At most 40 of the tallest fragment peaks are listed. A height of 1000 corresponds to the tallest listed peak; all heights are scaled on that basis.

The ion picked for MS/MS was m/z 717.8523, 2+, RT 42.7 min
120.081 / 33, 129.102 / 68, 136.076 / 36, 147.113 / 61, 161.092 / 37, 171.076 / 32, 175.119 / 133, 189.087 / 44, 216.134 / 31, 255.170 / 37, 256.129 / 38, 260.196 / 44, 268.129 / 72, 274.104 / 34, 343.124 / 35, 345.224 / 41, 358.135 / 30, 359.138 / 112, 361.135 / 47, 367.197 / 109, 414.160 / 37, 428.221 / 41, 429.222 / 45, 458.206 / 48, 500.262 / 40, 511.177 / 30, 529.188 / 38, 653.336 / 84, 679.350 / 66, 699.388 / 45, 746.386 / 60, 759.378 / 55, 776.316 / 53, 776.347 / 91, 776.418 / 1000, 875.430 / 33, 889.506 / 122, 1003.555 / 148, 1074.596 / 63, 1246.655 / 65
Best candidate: STGDANLPGNYGLR
Reliability: high
PTMs: none | Chemical formula: C60H95N19O22 | Theoretical neutral mass: 1433.6899 Da | Explained intensity: 21% | Bond coverage: 5 of 13 | Protein: Bile salt-activated lipase (CEL, P19835) | Position in protein: 172-185 | Protein's organism: Homo sapiens | Observed mass: 1433.690 Da | Stretches of unproven order: S1-T2, G3-D4, A5-P8, G9-Y11, G12-L13
Fragment matches: y1 175.119 | y3 345.224 | y6 679.350 | b2 189.087 | b4 361.135 | y7-NH3 759.378 | b2-H2O 171.076 | b4-H2O 343.124 | b5-H2O 414.160 | b6-NH3 529.188 | a2 161.092 | internal-TGD 274.104 | internal-GDAN 358.135 | imm Y 136.076

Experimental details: Taxon: Homo sapiens. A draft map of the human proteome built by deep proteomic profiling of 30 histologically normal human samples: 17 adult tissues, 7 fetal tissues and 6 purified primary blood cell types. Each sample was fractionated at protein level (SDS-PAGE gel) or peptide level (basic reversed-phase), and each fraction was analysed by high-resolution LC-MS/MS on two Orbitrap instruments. The data were collected using HCD fragmentation.